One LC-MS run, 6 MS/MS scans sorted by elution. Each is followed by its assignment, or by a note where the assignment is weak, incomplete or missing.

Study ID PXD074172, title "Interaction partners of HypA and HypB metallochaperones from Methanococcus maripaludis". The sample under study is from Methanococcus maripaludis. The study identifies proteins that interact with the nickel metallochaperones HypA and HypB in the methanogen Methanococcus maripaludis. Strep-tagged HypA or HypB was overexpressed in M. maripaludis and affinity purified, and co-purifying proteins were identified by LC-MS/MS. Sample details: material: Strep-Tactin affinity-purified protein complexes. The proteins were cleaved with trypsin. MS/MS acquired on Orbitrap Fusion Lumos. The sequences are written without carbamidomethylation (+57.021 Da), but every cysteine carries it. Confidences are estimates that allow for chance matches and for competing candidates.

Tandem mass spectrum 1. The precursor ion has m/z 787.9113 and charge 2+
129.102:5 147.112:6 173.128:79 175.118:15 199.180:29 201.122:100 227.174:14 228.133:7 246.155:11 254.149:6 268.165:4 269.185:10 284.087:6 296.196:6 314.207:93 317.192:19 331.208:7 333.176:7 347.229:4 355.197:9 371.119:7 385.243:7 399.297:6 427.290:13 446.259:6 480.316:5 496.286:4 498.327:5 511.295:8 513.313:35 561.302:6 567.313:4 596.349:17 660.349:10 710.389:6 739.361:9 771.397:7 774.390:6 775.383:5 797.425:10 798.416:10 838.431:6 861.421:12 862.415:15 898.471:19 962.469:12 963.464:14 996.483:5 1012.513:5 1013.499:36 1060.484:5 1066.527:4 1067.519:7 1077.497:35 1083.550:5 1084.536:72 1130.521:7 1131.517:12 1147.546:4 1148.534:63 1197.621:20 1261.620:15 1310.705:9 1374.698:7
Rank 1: TVLIAN[Deamidated]TSNM[Oxidation]PVAAR (confidence 0.85); or TVLIANTSN[Deamidated]M[Oxidation]PVAAR (confidence 0.10)
Same sequence; the site is what is uncertain.
Mods: deamidation on N6 and oxidation on M10
Calculated monoisotopic mass: 1573.8134 Da
Bonds covered: 12 of 14
Protein's organism: Methanococcus maripaludis
Observed mass: 1573.808 Da
Ion assignments (first sequence):
175.118 y1
246.155 y2
317.192 y3
513.313 y5
660.349 y6
774.390 y7
861.421 y8
962.469 y9
1077.497 y10
1148.534 y11
1261.620 y12
1374.698 y13
201.122 b2
314.207 b3
427.290 b4
498.327 b5
496.286 y5-NH3
596.349 y6-CH4SO
710.389 y7-CH4SO
797.425 y8-CH4SO
898.471 y9-CH4SO
1013.499 y10-CH4SO
1084.536 y11-CH4SO
1130.521 y11-H2O
1131.517 y11-NH3
1197.621 y12-CH4SO
1310.705 y13-CH4SO
296.196 b3-H2O
480.316 b5-H2O
173.128 a2
399.297 a4
199.180 internal LI-CO
227.174 internal LI
268.165 internal PVA
963.464 y9 isotope

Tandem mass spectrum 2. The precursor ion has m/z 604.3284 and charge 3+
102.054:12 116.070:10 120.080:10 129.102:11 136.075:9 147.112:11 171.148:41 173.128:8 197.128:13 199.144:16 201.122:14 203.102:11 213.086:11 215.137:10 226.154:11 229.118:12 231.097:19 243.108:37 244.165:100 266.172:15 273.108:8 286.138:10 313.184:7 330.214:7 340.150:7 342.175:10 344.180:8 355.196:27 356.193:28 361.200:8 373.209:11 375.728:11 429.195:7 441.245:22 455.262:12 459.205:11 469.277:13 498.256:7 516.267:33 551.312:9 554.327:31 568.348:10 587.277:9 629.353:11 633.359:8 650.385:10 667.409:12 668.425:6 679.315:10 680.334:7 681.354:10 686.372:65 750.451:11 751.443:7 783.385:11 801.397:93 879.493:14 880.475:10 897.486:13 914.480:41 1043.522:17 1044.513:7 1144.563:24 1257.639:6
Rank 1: VVNQLLTELDGLE[Methyl]EPK (confidence 0.90)
Mods: methylation on E13
Calculated monoisotopic mass: 1809.9724 Da
Bonds covered: 14 of 15
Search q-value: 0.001
Observed mass: 1809.963 Da
Ion assignments:
147.112 y1
244.165 y2
373.209 y3
516.267 y4
629.353 y5
686.372 y6
801.397 y7
914.480 y8
1043.522 y9
1144.563 y10
1257.639 y11
199.144 b2
313.184 b3
441.245 b4
554.327 b5
667.409 b6
129.102 y1-H2O
226.154 y2-H2O
355.196 y3-H2O
498.256 y4-H2O
783.385 y7-H2O
650.385 b6-NH3
750.451 b7-H2O
751.443 b7-NH3
879.493 b8-H2O
880.475 b8-NH3
171.148 a2
197.128 internal LT-H2O
201.122 internal LD-CO
203.102 internal TE-CO
213.086 internal TE-H2O
215.137 internal LT
229.118 internal LD
231.097 internal TE
243.108 internal NQ
273.108 internal E[Methyl]E
286.138 internal LDG
342.175 internal VNQ
344.180 internal LTE
356.193 internal NQL
429.195 internal DGLE[Methyl]
455.262 internal VNQL
459.205 internal TELD
469.277 internal NQLL
102.054 imm E

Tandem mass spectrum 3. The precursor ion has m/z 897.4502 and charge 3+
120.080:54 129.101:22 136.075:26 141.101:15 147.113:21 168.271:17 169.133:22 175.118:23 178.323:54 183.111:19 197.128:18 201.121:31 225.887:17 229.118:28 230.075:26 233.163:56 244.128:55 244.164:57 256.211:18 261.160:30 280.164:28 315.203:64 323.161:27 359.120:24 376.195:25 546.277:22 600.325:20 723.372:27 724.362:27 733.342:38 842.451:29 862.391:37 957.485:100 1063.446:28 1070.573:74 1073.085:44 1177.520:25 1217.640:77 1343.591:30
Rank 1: IFEEAE[Methyl]ENSPSIIFIDEIDAVAPK (confidence 0.30); or IFE[Methyl]EAEENSPSIIFIDEIDAVAPK (confidence 0.25); or IFEE[Methyl]AEENSPSIIFIDEIDAVAPK (confidence 0.25); or none of these (confidence 0.20)
Same sequence; the site is what is uncertain.
Observed mass: 2689.329 Da
Ion assignments (first sequence):
147.113 y1
244.164 y2
315.203 y3
600.325 y6
842.451 y8
957.485 y9
1070.573 y10
1217.640 y11
261.160 b2
733.342 b6
862.391 b7
1063.446 b9
129.101 y1-H2O
1343.591 b12-NH3
233.163 a2
183.111 internal SI-H2O
201.121 internal SI
229.118 internal ID
120.080 imm F

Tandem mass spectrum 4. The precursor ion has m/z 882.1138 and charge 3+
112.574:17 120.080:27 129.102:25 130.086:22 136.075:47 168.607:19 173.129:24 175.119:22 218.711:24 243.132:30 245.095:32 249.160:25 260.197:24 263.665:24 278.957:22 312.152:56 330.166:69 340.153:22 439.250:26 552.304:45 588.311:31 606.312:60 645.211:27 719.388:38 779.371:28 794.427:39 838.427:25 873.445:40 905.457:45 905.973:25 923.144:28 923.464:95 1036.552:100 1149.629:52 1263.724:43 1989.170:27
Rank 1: ISELYIDPM[Oxidation]SSEIIIEELYELK with an M+1 precursor (confidence 0.85); or none of these (confidence 0.15)
Mods: oxidation on M9
Calculated monoisotopic mass: 2642.3289 Da
Bonds covered: 10 of 21
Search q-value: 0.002
Protein's organism: Methanococcus maripaludis
Observed mass: 2643.320 Da (M+1 peak)
Ion assignments:
260.197 y2
552.304 y4
794.427 y6
923.464 y7
1036.552 y8
1149.629 y9
905.457 y15^2
330.166 b3
606.312 b5
719.388 b6
129.102 y1-H2O
130.086 y1-NH3
312.152 b3-H2O
588.311 b5-H2O
173.129 a2
243.132 internal EL
245.095 internal PM[Oxidation]
136.075 imm Y

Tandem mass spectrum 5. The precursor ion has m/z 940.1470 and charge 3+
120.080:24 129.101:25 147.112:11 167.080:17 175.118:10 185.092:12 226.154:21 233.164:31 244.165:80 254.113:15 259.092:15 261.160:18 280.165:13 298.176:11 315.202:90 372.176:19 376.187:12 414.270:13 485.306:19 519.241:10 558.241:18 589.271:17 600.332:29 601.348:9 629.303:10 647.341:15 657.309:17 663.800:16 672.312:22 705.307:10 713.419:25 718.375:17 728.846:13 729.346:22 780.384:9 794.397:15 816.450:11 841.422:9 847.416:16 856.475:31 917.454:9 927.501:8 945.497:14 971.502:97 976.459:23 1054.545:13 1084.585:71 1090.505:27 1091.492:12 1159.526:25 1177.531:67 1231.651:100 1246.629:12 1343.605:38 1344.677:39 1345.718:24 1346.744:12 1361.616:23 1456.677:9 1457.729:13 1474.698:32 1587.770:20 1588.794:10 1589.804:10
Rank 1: KIFEEAEENSPSIIFIDE[Methyl]IDAVAPK (confidence 0.90)
Mods: methylation on E18
Calculated monoisotopic mass: 2817.4324 Da
Bonds covered: 19 of 24
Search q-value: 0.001
Observed mass: 2817.419 Da
Ion assignments:
147.112 y1
244.165 y2
315.202 y3
414.270 y4
485.306 y5
600.332 y6
713.419 y7
856.475 y8
971.502 y9
1084.585 y10
1231.651 y11
647.341 b5
718.375 b6
847.416 b7
976.459 b8
1090.505 b9
1177.531 b10
589.271 b10^2
1361.616 b12
1474.698 b13
794.397 b14^2
129.101 y1-H2O
226.154 y2-H2O
298.176 y3-NH3
1159.526 b10-H2O
1343.605 b12-H2O
672.312 b12-H2O^2
728.846 b13-H2O^2
729.346 b13-NH3^2
167.080 internal SP-H2O
185.092 internal SP
233.164 internal IF-CO
259.092 internal EE
261.160 internal IF
372.176 internal IDE[Methyl]
376.187 internal FID
519.241 internal IFEE
120.080 imm F

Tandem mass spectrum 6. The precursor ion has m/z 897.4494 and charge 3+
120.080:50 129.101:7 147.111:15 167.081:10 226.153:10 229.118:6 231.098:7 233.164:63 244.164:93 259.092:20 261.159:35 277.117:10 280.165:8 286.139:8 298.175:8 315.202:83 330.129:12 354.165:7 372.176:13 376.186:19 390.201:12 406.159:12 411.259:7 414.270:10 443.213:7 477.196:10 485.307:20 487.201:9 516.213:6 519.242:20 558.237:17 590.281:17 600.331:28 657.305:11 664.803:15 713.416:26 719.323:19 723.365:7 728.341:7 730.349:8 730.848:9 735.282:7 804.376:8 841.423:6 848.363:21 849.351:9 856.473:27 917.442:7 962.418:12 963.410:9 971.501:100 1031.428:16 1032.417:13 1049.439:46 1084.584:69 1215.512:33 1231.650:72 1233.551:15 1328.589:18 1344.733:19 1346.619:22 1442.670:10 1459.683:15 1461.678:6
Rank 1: IFEEAEENSPSIIFIDE[Methyl]IDAVAPK (confidence 0.90)
Mods: methylation on E17
Calculated monoisotopic mass: 2689.3374 Da
Bonds covered: 19 of 23
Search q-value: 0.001
Observed mass: 2689.326 Da
Ion assignments:
147.111 y1
244.164 y2
315.202 y3
414.270 y4
485.307 y5
600.331 y6
713.416 y7
856.473 y8
971.501 y9
1084.584 y10
1231.650 y11
1344.733 y12
261.159 b2
390.201 b3
519.242 b4
590.281 b5
719.323 b6
848.363 b7
1049.439 b9
1459.683 b13
129.101 y1-H2O
226.153 y2-H2O
298.175 y3-NH3
1031.428 b9-H2O
1032.417 b9-NH3
1215.512 b11-H2O
1328.589 b12-H2O
1442.670 b13-NH3
233.164 a2
229.118 internal ID
231.098 internal EE-CO
259.092 internal EE
277.117 internal FE
286.139 internal DAV
330.129 internal EEA
354.165 internal IDE[Methyl]-H2O
372.176 internal IDE[Methyl]
376.186 internal FID
406.159 internal FEE
411.259 internal PSII
443.213 internal E[Methyl]IDA
477.196 internal FEEA
487.201 internal DE[Methyl]ID
120.080 imm F